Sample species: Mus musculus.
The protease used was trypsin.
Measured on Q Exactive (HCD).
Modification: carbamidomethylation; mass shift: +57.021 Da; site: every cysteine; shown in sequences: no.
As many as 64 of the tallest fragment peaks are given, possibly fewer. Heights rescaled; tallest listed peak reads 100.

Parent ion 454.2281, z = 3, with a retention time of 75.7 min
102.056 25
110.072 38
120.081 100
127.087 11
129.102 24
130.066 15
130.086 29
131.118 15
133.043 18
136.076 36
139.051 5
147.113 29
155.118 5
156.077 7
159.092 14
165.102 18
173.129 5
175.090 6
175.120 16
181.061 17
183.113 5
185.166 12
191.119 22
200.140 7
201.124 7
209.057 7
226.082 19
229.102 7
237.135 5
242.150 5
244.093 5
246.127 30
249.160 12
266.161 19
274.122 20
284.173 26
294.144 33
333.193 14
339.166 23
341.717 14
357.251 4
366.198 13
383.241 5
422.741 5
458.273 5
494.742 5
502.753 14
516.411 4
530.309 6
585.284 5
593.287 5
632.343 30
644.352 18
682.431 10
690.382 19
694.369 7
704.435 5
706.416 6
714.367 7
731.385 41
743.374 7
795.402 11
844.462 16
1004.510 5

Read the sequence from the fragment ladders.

The precursor has m/z 454.2281 and charge 3+, which gives a neutral mass of 1359.662 Da.

y fragments, read from the C-terminus, starting with one water and one proton (19.018):
y1 147.113: +128.095 = K
y2 284.173: +137.060 = H
y3 383.241: +99.068 = V
y4 530.309: +147.068 = F
y5 644.352: +114.043 = N
y6 731.385: +87.033 = S
y7 844.462: +113.077 = L/I
y8 1004.510: +160.048 = C(+57.02)
The last y ion falls 356.16 short of MH+, which corresponds to a gap of unknown composition

Partial sequence: [gap 356.16]CLSNFVHK. L is written for L/I.

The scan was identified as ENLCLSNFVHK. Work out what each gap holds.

356.16 Da is ENL, whose residues add up to 356.170.
Whole peptide: calculated 1359.661 Da, measured 1359.662.

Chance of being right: 99%
Fragment ions: 147.113 y1 +K; 284.173 y2 +H; 383.241 y3 +V; 530.309 y4 +F; 644.352 y5 +N; 731.385 y6 +S; 366.198 y6++; 844.462 y7 +L; 422.741 y7++; 1004.510 y8 +C; 502.753 y8++; 244.093 b2 +EN; 129.102 y1-H2O; 130.086 y1-NH3; 266.161 y2-H2O; 714.367 y6-NH3; 226.082 b2-H2O; 339.166 b3-H2O; 102.056 a1; 173.129 int(LS-CO); 183.113 int(LS-H2O); 201.124 int(LS); 237.135 int(VH); 246.127 int(LC-CO); 274.122 int(LC); 110.072 immonium H; 120.081 immonium F; 133.043 immonium C(cam)